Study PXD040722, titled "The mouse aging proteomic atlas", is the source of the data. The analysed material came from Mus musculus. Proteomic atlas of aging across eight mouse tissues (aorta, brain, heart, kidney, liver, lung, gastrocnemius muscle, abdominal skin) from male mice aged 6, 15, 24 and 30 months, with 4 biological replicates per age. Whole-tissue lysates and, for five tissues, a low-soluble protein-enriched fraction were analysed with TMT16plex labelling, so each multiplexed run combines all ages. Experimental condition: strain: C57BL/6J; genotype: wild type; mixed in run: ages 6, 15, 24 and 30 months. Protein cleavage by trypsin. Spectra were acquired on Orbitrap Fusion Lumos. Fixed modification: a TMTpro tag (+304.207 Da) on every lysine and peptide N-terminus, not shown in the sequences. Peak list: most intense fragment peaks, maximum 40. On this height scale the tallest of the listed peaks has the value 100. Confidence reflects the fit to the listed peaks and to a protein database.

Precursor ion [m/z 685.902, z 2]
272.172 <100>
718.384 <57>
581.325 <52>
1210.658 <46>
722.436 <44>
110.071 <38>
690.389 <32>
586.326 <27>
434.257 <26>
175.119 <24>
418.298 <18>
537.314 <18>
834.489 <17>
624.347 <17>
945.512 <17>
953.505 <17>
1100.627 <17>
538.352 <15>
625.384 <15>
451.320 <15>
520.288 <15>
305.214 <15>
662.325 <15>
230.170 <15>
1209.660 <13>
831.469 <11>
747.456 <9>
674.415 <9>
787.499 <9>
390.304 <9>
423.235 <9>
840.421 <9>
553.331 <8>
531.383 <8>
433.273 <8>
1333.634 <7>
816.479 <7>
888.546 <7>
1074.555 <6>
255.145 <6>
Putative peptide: ILSESPPPAR (confidence 95%) / ILSESPPAPR (confidence 5%)
Modified residues: only the fixed ones; Explained intensity: 24%; Bond coverage: 5 of 9; Source protein: Tripartite motif-containing protein 72 (Trim72, Q1XH17); Protein's organism: Mus musculus; Residues whose order the peaks leave open: S3-E4, P6-A9
Labelled peaks (best match):
mz,ion
175.119,y1
305.214,intact tag
390.304,a1
418.298,b1
423.235,y4-NH3
520.288,y5-NH3
531.383,b2
537.314,y5
624.347,y6
747.456,b4
816.479,b5-H2O
834.489,b5
840.421,y8
953.505,y9